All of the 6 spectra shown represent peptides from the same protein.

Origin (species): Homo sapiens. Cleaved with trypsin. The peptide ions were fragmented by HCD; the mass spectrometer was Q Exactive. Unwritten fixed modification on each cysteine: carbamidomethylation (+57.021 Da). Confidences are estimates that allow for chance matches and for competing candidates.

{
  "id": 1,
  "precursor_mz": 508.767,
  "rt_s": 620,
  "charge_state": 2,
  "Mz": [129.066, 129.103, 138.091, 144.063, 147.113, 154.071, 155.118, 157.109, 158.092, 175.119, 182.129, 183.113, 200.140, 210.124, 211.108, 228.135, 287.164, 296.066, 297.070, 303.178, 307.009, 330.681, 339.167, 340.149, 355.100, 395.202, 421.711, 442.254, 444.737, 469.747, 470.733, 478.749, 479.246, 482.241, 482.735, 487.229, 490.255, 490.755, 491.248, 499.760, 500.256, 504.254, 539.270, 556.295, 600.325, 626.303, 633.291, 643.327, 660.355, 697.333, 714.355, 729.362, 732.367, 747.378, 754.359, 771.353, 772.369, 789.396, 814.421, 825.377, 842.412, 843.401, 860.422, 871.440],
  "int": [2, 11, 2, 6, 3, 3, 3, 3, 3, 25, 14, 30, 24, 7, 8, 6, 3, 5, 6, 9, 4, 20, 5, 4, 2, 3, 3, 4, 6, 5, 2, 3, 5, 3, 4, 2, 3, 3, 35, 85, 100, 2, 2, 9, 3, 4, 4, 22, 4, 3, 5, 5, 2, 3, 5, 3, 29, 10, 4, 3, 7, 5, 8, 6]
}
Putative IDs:
* QVESNRQR, high, 99%
Peak identities: y1-H2O at 157.109 | y1-NH3 at 158.092 | y1 at 175.119 | a2 at 200.140 | b2-H2O at 210.124 | b2-NH3 at 211.108 | b2 at 228.135 | y4++ at 287.164 | y2 at 303.178 | y5++ at 330.681 | b3-H2O at 339.167 | b3-NH3 at 340.149 | y6++ at 395.202 | b7++ at 421.711 | y3-NH3 at 442.254 | y7++ at 444.737 | internal-ESNR at 487.229 | precursor-H2O++ at 499.760 | precursor-NH3++ at 500.256 | y4-NH3 at 556.295 | y5-NH3 at 643.327 | y5 at 660.355 | b6-NH3 at 697.333 | b6 at 714.355 | y6-NH3 at 772.369 | y6 at 789.396 | a7 at 814.421 | b7 at 842.412 | y7-NH3 at 871.440

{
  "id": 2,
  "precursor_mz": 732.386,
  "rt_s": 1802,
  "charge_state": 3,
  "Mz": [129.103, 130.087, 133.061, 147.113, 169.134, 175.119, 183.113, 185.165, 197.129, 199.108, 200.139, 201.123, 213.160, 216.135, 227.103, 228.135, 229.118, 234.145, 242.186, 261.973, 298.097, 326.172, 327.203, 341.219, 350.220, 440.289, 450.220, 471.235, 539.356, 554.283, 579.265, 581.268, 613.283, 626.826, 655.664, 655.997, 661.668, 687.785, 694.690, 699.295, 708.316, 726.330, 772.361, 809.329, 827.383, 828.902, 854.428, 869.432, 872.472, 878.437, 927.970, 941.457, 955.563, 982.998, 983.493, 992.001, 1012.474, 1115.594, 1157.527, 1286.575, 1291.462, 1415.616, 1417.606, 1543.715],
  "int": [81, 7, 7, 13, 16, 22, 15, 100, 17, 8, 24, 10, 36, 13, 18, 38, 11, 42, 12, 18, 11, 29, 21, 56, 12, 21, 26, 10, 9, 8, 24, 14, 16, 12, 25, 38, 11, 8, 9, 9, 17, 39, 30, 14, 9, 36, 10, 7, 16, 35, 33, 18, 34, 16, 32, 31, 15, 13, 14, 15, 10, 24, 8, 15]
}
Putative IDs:
* LVQVVLKEESESKFESESK, high, 99%
Peak identities: y1-H2O at 129.103 | y1-NH3 at 130.087 | y1 at 147.113 | a2 at 185.165 | internal-VQ-CO at 200.139 | b2 at 213.160 | y2-H2O at 216.135 | internal-VQ at 228.135 | y2 at 234.145 | internal-LK at 242.186 | internal-VQV at 327.203 | b3 at 341.219 | b4 at 440.289 | y4 at 450.220 | y8++ at 471.235 | b5 at 539.356 | y5 at 579.265 | y17+++ at 661.668 | y18+++ at 694.690 | y12++ at 708.316 | y6 at 726.330 | y13++ at 772.361 | y14++ at 828.902 | y7 at 854.428 | y15-H2O++ at 869.432 | y15++ at 878.437 | y16++ at 927.970 | y8 at 941.457 | y17-H2O++ at 982.998 | y17-NH3++ at 983.493 | y17++ at 992.001 | y10 at 1157.527 | y11 at 1286.575 | y12 at 1415.616 | y13 at 1543.715

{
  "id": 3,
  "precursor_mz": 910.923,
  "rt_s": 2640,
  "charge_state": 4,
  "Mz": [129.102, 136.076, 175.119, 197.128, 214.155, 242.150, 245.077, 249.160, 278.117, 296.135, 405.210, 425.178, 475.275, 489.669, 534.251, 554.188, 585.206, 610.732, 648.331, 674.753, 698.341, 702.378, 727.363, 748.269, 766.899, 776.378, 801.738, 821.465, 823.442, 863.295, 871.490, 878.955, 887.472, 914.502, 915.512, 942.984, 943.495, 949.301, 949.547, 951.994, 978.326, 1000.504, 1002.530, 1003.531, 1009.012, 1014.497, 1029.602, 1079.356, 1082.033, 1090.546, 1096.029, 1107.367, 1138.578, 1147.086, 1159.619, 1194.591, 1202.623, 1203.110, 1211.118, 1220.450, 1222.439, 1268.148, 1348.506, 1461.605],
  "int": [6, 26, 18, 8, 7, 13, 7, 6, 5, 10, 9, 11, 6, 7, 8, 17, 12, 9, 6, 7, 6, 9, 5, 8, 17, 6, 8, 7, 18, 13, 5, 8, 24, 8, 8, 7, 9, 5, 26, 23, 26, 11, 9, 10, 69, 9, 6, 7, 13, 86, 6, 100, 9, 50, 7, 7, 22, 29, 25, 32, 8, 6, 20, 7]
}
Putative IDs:
* SAHECYDDEIQLYNEQIETLRKEIEETER, high, 99%
Peak identities: imm. Y at 136.076 | y1 at 175.119 | internal-IQ-CO at 214.155 | internal-IQ at 242.150 | internal-DE at 245.077 | b3 at 296.135 | y3 at 405.210 | b4 at 425.178 | b8++ at 489.669 | y4 at 534.251 | b9++ at 554.188 | b5 at 585.206 | b10++ at 610.732 | b11++ at 674.753 | y11++ at 702.378 | y17+++ at 727.363 | b6 at 748.269 | y12++ at 766.899 | y6 at 776.378 | y13++ at 823.442 | b7 at 863.295 | y14-NH3++ at 878.955 | y14++ at 887.472 | y15-H2O++ at 942.984 | y15++ at 951.994 | b8 at 978.326 | y16-NH3++ at 1000.504 | y16++ at 1009.012 | y17-NH3++ at 1082.033 | y17++ at 1090.546 | b9 at 1107.367 | y18-NH3++ at 1138.578 | y18++ at 1147.086 | y19++ at 1211.118 | b10 at 1220.450 | b11 at 1348.506 | b12 at 1461.605

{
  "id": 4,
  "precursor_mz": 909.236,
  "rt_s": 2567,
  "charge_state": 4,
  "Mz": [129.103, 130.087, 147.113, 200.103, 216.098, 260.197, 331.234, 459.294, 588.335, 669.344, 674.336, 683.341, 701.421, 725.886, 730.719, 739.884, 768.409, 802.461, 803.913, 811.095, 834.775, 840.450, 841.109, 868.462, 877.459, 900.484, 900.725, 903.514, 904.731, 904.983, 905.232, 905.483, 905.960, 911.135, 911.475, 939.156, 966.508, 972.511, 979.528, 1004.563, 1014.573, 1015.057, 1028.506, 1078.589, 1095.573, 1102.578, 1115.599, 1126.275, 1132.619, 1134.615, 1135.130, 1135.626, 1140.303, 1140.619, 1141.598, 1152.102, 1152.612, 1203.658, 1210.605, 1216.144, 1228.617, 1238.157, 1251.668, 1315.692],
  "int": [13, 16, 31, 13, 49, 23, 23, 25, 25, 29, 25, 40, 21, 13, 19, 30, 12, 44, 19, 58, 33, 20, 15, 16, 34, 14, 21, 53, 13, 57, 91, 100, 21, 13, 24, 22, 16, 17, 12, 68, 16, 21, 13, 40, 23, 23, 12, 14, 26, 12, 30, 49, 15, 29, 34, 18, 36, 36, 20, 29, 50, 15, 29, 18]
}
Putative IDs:
* SQLEEGREVLSHLQAQRVELQAQTTTLEQAIK, high, 99%
Peak identities: y1-H2O at 129.103 | y1-NH3 at 130.087 | y1 at 147.113 | internal-QA at 200.103 | b2 at 216.098 | y2 at 260.197 | y3 at 331.234 | y4 at 459.294 | y5 at 588.335 | b12-H2O++ at 674.336 | b12++ at 683.341 | y6 at 701.421 | b19+++ at 730.719 | b13++ at 739.884 | b20+++ at 768.409 | y7 at 802.461 | b14++ at 803.913 | b21+++ at 811.095 | b22+++ at 834.775 | b23+++ at 877.459 | y8 at 903.514 | precursor-H2O++++ at 904.731 | precursor-NH3++++ at 904.983 | precursor-NH3++++ isotope at 905.232 | precursor-NH3++++ 2nd isotope at 905.483 | b24+++ at 911.135 | b24+++ isotope at 911.475 | b17-H2O++ at 972.511 | y9 at 1004.563 | b9 at 1028.506 | y19++ at 1078.589 | b19++ at 1095.573 | y29+++ at 1102.578 | y10-NH3 at 1115.599 | y10 at 1132.619 | y20++ at 1135.130 | y20++ isotope at 1135.626 | b20++ at 1152.102 | b20++ isotope at 1152.612 | y11 at 1203.658 | b11-H2O at 1210.605 | b21++ at 1216.144 | b11 at 1228.617 | b22++ at 1251.668 | b23++ at 1315.692

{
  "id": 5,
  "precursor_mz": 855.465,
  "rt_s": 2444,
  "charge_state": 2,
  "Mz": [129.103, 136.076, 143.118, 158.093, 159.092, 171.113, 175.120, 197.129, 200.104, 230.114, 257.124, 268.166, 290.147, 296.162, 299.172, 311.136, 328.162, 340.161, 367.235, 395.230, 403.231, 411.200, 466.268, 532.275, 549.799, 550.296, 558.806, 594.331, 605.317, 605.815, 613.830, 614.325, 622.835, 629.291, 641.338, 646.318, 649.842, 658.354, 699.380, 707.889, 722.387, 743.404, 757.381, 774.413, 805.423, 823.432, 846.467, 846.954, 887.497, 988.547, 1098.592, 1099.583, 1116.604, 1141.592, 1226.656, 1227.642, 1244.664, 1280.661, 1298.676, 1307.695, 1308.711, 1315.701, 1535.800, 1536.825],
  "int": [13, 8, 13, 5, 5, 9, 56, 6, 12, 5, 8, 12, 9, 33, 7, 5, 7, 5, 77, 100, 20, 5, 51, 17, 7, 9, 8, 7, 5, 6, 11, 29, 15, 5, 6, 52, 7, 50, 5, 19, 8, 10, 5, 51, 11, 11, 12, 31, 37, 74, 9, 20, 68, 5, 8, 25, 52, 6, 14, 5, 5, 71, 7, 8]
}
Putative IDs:
* [-17.0265]-QLAVAQQTLKNELDR, high, 99%
Peak identities: internal-AV-CO at 143.118 | y1-NH3 at 158.093 | internal-AV at 171.113 | y1 at 175.120 | a2 at 197.129 | internal-AQ at 200.104 | internal-QT at 230.114 | internal-QQ at 257.124 | a3 at 268.166 | y2 at 290.147 | b3 at 296.162 | internal-VAQ at 299.172 | internal-AQQ at 328.162 | a4 at 367.235 | b4 at 395.230 | y3 at 403.231 | b5 at 466.268 | y4 at 532.275 | y9-H2O++ at 549.799 | y9-NH3++ at 550.296 | y9++ at 558.806 | b6 at 594.331 | y10-H2O++ at 613.830 | y10-NH3++ at 614.325 | y10++ at 622.835 | y5-NH3 at 629.291 | y5 at 646.318 | y11-NH3++ at 649.842 | y11++ at 658.354 | y12-NH3++ at 699.380 | y12++ at 707.889 | b7 at 722.387 | y13++ at 743.404 | y6-NH3 at 757.381 | y6 at 774.413 | b8-H2O at 805.423 | b8 at 823.432 | precursor-H2O++ at 846.467 | precursor-NH3++ at 846.954 | y7 at 887.497 | y8 at 988.547 | y9-H2O at 1098.592 | y9-NH3 at 1099.583 | y9 at 1116.604 | y10-H2O at 1226.656 | y10-NH3 at 1227.642 | y10 at 1244.664 | y11-NH3 at 1298.676 | b12 at 1307.695 | y11 at 1315.701 | b14 at 1535.800

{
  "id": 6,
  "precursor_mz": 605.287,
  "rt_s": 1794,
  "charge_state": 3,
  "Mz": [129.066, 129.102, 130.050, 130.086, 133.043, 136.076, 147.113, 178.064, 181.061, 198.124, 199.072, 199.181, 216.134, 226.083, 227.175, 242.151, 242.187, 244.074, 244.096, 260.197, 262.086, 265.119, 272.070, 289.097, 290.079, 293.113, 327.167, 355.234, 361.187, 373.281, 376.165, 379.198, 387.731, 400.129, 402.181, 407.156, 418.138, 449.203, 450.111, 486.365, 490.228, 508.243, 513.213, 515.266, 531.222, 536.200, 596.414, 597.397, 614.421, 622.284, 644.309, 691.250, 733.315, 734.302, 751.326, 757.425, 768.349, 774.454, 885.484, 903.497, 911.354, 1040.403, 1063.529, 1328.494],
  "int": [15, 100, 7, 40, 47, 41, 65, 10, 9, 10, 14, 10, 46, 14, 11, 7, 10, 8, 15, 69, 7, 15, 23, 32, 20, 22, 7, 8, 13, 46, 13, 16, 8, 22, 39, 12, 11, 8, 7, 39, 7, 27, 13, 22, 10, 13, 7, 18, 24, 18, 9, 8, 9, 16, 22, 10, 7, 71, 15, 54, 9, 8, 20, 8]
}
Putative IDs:
* SKYENECECQLLLK, high, 99%
Peak identities: y1-H2O at 129.102 | y1-NH3 at 130.086 | imm. C(cam) at 133.043 | imm. Y at 136.076 | y1 at 147.113 | b2-H2O at 198.124 | internal-LL-CO at 199.181 | b2 at 216.134 | internal-LL at 227.175 | internal-QL at 242.151 | y2-H2O at 242.187 | y2 at 260.197 | internal-EC-CO at 262.086 | internal-YE-CO at 265.119 | internal-EC-H2O at 272.070 | internal-CQ at 289.097 | internal-EC at 290.079 | internal-YE at 293.113 | internal-QLL at 355.234 | b3-H2O at 361.187 | y3 at 373.281 | b6++ at 376.165 | b3 at 379.198 | y6++ at 387.731 | internal-ECQ-H2O at 400.129 | internal-CQL at 402.181 | internal-YEN at 407.156 | internal-ECQ at 418.138 | internal-CEC at 450.111 | y4 at 486.365 | b4-H2O at 490.228 | b4 at 508.243 | internal-CQLL at 515.266 | internal-ECQL at 531.222 | internal-YENE at 536.200 | y5-NH3 at 597.397 | y5 at 614.421 | b5 at 622.284 | b6-H2O at 733.315 | b6-NH3 at 734.302 | b6 at 751.326 | y6-NH3 at 757.425 | y6 at 774.454 | y7-H2O at 885.484 | y7 at 903.497 | b7 at 911.354 | b8 at 1040.403 | y8 at 1063.529 | b10 at 1328.494

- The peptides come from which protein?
  Filensin (BFSP1, Q12934).

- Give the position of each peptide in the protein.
  QVESNRQR (91-98), SKYENECECQLLLK (125-138), SQLEEGREVLSHLQAQRVELQAQTTTLEQAIK (223-254), SAHECYDDEIQLYNEQIETLRKEIEETER (255-283), QLAVAQQTLKNELDR (294-308), LVQVVLKEESESKFESESK (399-417).

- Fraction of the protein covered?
  117 of 665 residues covered (18%).